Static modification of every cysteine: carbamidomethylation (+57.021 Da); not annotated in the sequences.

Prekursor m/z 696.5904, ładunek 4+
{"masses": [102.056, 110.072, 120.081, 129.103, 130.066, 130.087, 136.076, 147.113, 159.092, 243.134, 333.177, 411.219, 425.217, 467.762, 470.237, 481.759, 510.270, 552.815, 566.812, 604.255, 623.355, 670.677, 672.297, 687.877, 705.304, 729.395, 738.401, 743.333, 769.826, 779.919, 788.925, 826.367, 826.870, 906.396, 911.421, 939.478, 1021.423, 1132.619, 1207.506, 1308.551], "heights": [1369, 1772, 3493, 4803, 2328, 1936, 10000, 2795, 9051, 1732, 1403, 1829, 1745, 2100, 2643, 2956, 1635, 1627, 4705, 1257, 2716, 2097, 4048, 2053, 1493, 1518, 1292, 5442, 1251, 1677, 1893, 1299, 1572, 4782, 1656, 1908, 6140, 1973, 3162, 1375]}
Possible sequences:
1. KEKHYYIGIIETTWDYASDHGEK (very high)
Calculated mass: 2782.3239 Da; Cleavages seen: 15 of 22; Measured neutral mass: 2782.332 Da; Residues the ladder does not order: K1-Y6, S18-D19, G21-E22
Assigned peaks: imm E (102.056), imm H (110.072), y1-18 (129.103), y1-17 (130.087), imm Y (136.076), y1 (147.113), imm W (159.092), IE internal (243.134), y3 (333.177), b6^2+ (425.217), y4 (470.237), b7^2+ (481.759), b8^2+ (510.270), b9^2+ (566.812), y10^2+ (604.255), b10^2+ (623.355), y6 (672.297), b11^2+ (687.877), y12^2+ (705.304), b12-18^2+ (729.395), b12^2+ (738.401), y7 (743.333), y13^2+ (769.826), b13-18^2+ (779.919), b13^2+ (788.925), y14^2+ (826.367), y14^2+ isotope (826.870), y8 (906.396), y16^2+ (911.421), b15^2+ (939.478), y9 (1021.423), b9 (1132.619), y10 (1207.506), y11 (1308.551)

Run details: The sample was sourced from Homo sapiens. Recorded for this sample: material: blood plasma; clinical group: obesity; extract: undepleted plasma digest. The spectra were recorded with HCD fragmentation.